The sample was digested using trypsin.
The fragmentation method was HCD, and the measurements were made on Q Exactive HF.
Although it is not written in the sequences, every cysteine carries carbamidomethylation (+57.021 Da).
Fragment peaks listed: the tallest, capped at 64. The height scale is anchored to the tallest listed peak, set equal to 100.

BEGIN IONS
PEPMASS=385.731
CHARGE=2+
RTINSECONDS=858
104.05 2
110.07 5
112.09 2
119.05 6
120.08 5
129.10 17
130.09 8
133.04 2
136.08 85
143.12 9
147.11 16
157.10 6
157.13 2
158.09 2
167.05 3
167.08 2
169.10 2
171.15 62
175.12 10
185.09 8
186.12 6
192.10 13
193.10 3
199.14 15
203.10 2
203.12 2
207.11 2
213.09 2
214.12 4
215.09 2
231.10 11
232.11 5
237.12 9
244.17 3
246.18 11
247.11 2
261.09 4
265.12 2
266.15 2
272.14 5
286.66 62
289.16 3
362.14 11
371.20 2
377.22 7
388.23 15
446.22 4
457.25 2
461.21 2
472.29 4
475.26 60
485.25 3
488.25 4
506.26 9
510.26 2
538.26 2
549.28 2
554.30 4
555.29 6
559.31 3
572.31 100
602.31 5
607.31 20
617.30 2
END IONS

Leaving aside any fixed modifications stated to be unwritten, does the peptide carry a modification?
The answer is no.

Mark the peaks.
112.09 (imm R-NH3) | 157.10 (PS-CO internal) | 158.09 (y1-NH3) | 167.08 (PS-H2O internal) | 171.15 (a2) | 175.12 (y1) | 185.09 (PS internal) | 186.12 (VN-CO internal) | 199.14 (b2) | 214.12 (VN internal) | 272.14 (y2-NH3) | 286.66 (y5++) | 289.16 (y2) | 371.20 (y3-NH3) | 388.23 (y3) | 457.25 (y4-H2O) | 475.26 (y4) | 554.30 (y5-H2O) | 555.29 (y5-NH3) | 572.31 (y5)

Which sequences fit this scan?
VVPSVNR
Assignment confidence: secure